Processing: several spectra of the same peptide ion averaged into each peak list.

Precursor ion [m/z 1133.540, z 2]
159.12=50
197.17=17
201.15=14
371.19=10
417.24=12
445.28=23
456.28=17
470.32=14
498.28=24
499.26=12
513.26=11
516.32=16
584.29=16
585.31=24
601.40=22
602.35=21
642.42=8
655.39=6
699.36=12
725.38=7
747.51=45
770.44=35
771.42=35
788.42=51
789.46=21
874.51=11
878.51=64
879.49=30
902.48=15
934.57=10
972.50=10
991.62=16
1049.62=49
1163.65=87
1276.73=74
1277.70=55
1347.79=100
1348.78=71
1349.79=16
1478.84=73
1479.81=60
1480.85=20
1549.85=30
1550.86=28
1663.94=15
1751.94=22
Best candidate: SVEEASNAMALDGIMFEGAPVK
Certainty: 0.99
Modifications: none | Theoretical neutral mass: 2265.0657 Da | Stretches of unproven order: S1-E4, D12-G13, F16-K22
Ions assigned:
159.12=50 a2+
197.17=17 unassigned
201.15=14 unassigned
371.19=10 unassigned
417.24=12 a4+
445.28=23 b4+
456.28=17 unassigned
470.32=14 unassigned
498.28=24 b5-H2O+
499.26=12 unassigned
513.26=11 unassigned
516.32=16 b5+
584.29=16 unassigned
585.31=24 b6-H2O+
601.40=22 unassigned
602.35=21 unassigned
642.42=8 unassigned
655.39=6 unassigned
699.36=12 b7-H2O+
725.38=7 unassigned
747.51=45 y7+
770.44=35 b8-H2O+
771.42=35 b8-NH3+
788.42=51 b8+
789.46=21 b8+ M+1
874.51=11 unassigned
878.51=64 y8+
879.49=30 y8+ M+1
902.48=15 b9-NH3+ or y18-H2O++
934.57=10 unassigned
972.50=10 b10-H2O+
991.62=16 y9+
1049.62=49 unassigned
1163.65=87 y11+
1276.73=74 y12+
1277.70=55 y12+ M+1
1347.79=100 y13+
1348.78=71 y13+ M+1
1349.79=16 unassigned
1478.84=73 y14+
1479.81=60 y14+ M+1
1480.85=20 unassigned
1549.85=30 y15+
1550.86=28 y15+ M+1
1663.94=15 y16+
1751.94=22 unassigned

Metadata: In terms of species, the sample is from Zea mays. Note that fragmentation was by HCD. Low-resolution MS/MS; allow 0.5 m/z on fragment masses.